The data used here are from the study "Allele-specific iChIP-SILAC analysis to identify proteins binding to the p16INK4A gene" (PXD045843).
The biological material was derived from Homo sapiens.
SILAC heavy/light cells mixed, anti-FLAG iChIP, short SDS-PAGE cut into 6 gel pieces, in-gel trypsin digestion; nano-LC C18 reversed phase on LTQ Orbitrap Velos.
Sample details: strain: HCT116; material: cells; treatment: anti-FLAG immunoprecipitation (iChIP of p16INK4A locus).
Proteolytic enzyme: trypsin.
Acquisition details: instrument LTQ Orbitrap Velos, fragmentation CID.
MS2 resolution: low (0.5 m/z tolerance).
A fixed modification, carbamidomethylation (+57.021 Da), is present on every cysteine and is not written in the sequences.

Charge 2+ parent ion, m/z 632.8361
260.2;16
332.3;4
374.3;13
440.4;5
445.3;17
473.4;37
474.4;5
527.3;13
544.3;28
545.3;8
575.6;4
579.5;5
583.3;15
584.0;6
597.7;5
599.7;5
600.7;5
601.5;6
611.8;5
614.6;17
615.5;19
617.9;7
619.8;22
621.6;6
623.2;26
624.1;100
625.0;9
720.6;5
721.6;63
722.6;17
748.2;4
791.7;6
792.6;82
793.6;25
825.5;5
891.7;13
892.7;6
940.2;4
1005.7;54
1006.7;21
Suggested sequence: VCNVAPIAGETK[+6.0201], probability 99%
Theoretical neutral mass: 1263.6589 Da | Explained intensity: 74% | Backbone bonds with an ion: 5 of 11 | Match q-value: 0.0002 | Protein: Nucleolar GTP-binding protein 2 (GNL2, Q13823) | Protein's organism: Homo sapiens | Precursor neutral mass: 1263.658 Da
Fragment assignments: [(440.4, "y4"), (721.6, "y7 +PIA"), (792.6, "y8 +A"), (891.7, "y9 +V"), (1005.7, "y10 +N"), (260.2, "b2 +VC"), (374.3, "b3 +N"), (473.4, "b4 +V"), (544.3, "b5 +A"), (825.5, "b8 +PIA"), (527.3, "b5-NH3"), (445.3, "a4"), (624.1, "prec-H2O++"), (474.4, "b4 iso1"), (545.3, "b5 iso1"), (722.6, "y7 iso1"), (793.6, "y8 iso1"), (892.7, "y9 iso1"), (1006.7, "y10 iso1")]